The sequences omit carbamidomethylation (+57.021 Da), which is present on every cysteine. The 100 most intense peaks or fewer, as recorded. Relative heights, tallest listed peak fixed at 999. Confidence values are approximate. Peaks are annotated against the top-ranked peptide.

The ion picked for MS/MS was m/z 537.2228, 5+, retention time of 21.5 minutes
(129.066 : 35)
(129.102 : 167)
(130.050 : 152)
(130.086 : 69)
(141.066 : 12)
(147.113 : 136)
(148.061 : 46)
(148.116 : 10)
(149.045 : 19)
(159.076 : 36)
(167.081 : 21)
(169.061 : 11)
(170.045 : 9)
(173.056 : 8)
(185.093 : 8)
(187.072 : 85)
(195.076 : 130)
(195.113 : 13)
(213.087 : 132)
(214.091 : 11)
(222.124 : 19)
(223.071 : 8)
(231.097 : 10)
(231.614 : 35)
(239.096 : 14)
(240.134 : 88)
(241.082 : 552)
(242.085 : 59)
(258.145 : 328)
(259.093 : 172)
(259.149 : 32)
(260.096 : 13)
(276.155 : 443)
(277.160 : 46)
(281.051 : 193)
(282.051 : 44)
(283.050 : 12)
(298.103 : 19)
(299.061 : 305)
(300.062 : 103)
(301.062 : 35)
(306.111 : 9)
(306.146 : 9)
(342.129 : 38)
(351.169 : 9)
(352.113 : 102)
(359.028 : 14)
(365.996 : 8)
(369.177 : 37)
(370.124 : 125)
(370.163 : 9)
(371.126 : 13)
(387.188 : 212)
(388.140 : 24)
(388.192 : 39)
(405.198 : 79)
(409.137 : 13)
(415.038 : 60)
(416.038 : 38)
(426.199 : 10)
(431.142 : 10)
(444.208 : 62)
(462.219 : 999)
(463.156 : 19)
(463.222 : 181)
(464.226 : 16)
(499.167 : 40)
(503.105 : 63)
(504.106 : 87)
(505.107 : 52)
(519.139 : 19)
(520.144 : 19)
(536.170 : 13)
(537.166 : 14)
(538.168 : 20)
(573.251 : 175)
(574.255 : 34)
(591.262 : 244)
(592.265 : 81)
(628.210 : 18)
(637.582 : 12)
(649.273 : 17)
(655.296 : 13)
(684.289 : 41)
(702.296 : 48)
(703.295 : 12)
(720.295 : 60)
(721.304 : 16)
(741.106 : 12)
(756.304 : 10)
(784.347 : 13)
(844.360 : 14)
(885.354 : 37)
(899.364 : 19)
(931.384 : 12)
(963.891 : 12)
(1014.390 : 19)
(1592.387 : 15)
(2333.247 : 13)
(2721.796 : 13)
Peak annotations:
- 147.113: y_1+
- 276.155: y_2+
- 405.198: y_3+
- 462.219: y_4+
- 231.614: y_4++
- 591.262: y_5+
- 259.093: b_2+
- 129.102: y_1-H2O+
- 130.086: y_1-NH3+
- 258.145: y_2-H2O+
- 387.188: y_3-H2O+
- 444.208: y_4-H2O+
- 573.251: y_5-H2O+
- 702.296: y_6-H2O+
- 241.082: b_2-H2O+
- 370.124: b_3-H2O+
- 499.167: b_4-H2O+
- 628.210: b_5-H2O+
- 756.304: b_6-H2O+
- 885.354: b_7-H2O+
- 1014.390: b_8-H2O+
- 231.097: a_2+
- 159.076: EG-CO internal
- 169.061: EG-H2O internal
- 173.056: GD internal
- 187.072: EG internal
- 431.142: GDEE internal
- 148.116: y_1+ isotope
- 242.085: b_2-H2O+ isotope
- 259.149: y_2-H2O+ isotope
- 260.096: b_2+ isotope
- 277.160: y_2+ isotope
- 371.126: b_3-H2O+ isotope
- 388.192: y_3-H2O+ isotope
- 463.222: y_4+ isotope
- 464.226: y_4+ 2nd isotope
- 574.255: y_5-H2O+ isotope
- 592.265: y_5+ isotope
- 703.295: y_6-H2O+ isotope
Top hit: EEEEEKEEEKDKGDEEEEGEEK
Conf.: 0.90
Also possible: none
Elemental formula: C106H164N26O55
Calculated monoisotopic mass: 2681.0835 Da
Precursor error: -2.2 ppm
Backbone bonds with an ion: 6 of 21
Protein's organism: Homo sapiens
Measured neutral mass: 2681.078 Da

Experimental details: Species sampled: Homo sapiens. The enzyme used for digestion was trypsin. These are HCD spectra.